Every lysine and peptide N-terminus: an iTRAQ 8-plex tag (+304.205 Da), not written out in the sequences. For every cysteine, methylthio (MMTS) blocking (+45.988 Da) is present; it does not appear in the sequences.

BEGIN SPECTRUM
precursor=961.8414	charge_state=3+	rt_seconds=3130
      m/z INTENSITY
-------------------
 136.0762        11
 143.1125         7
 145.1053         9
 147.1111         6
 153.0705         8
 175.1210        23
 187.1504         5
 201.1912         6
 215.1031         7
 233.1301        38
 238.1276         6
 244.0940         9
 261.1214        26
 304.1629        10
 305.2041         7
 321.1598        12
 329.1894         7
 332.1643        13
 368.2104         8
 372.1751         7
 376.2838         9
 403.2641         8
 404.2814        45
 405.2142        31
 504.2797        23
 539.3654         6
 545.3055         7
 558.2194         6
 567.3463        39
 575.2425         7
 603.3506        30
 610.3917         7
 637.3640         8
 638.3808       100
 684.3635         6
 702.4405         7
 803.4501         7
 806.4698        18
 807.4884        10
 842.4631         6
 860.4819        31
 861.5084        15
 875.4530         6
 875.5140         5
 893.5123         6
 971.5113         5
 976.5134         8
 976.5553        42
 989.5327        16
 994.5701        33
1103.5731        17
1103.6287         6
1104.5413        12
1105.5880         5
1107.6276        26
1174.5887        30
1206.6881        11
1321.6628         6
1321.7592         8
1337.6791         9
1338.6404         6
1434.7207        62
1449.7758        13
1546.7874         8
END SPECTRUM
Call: VYAPASTLVDQPYANEGTVVVTER
Match probability: 99%
Calculated monoisotopic mass: 2882.4969 Da
Bond coverage: 20 of 23
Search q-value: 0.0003
Protein match: Desmoglein-2 (DSG2, Q14126)
Location: 967-990
Protein's organism: Homo sapiens
Measured neutral mass: 2882.502 Da
Peak annotations:
- imm(Y), 136.0762
- y1, 175.1210
- internal VD, 215.1031
- internal DQ, 244.0940
- y2, 304.1629
- internal YAP, 332.1643
- a1, 376.2838
- b1, 404.2814
- y3, 405.2142
- y4, 504.2797
- b2, 567.3463
- y5, 603.3506
- a3, 610.3917
- b3, 638.3808
- y7, 803.4501
- b5, 806.4698
- y8-18, 842.4631
- y8, 860.4819
- b6, 893.5123
- y9-18, 971.5113
- b7-18, 976.5553
- y9, 989.5327
- b7, 994.5701
- y10, 1103.5731
- b8, 1107.6276
- y11, 1174.5887
- b9, 1206.6881
- y12, 1337.6791
- y13, 1434.7207
- b11, 1449.7758

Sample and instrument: The sample was taken from Homo sapiens. The sample: strain: Calu-3; material: cells. For digestion, trypsin was used. MS used: TripleTOF 5600.